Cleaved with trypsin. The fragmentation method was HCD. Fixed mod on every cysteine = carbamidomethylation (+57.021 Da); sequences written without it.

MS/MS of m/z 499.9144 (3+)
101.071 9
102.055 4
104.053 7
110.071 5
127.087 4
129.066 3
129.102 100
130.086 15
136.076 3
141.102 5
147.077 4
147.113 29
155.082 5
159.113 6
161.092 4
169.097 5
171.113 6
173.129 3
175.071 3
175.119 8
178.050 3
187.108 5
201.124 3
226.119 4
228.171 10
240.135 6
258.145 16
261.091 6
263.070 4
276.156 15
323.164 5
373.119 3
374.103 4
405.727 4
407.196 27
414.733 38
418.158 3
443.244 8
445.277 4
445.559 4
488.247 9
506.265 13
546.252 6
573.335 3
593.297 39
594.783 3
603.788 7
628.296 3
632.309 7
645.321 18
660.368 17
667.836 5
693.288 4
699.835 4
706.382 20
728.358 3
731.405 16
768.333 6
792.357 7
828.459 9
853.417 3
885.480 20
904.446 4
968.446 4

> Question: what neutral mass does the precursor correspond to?
A neutral mass of 1496.721 Da follows from (m/z − 1.00728) × 3.

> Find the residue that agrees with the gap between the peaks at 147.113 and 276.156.
Here the gap is 129.043, a match for glutamate (E) with its residue mass of 129.043.

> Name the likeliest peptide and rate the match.
VKSSQDM[Oxidation]LSVMEK
Estimated probability: 99%

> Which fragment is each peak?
{"101.07": "imm. Q", "102.06": "imm. E", "104.05": "imm. M", "129.10": "y1-H2O", "130.09": "y1-NH3", "147.11": "y1", "228.17": "b2", "258.15": "y2-H2O", "276.16": "y2", "323.16": "b6²⁺", "407.20": "y3", "418.16": "int SSQD", "506.27": "y4", "593.30": "y5", "628.30": "b6-NH3", "645.32": "b6", "667.84": "y12-CH4SO²⁺", "699.84": "y12²⁺", "706.38": "y6", "728.36": "b7-CH4SO", "792.36": "b7", "853.42": "y7", "904.45": "y8-CH4SO", "968.45": "y8"}
Looks chimeric with: IGPASQGLQK/2 at m/z 499.79, with b2 171.11, y4 445.28, y5 573.34, y6 660.37, y7 731.41, y8 828.46, y9 885.48